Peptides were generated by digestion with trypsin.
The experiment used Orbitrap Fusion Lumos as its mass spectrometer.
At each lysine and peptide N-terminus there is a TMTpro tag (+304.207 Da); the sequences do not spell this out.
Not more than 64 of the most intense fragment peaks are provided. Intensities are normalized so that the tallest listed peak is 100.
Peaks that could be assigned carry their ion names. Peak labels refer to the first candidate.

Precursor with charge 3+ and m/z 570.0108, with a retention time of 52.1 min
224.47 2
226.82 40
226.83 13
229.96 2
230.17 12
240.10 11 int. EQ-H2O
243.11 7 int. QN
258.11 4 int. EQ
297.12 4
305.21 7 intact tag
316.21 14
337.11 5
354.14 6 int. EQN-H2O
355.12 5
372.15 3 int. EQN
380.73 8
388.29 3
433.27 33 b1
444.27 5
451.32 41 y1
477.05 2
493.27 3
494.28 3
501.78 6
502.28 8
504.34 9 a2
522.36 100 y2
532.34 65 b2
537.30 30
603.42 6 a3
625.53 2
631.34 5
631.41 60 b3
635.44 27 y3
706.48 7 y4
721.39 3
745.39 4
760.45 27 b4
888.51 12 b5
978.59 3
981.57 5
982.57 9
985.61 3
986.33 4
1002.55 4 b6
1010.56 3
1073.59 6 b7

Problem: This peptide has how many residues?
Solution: 10 residues in total.

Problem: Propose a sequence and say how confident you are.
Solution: QVVEQNAIAK
Match confidence: near certain, 99%
Not ruled out: nothing close

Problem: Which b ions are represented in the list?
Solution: b1, b2, b3, b4, b5, b6 and b7.

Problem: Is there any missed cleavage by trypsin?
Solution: None were missed.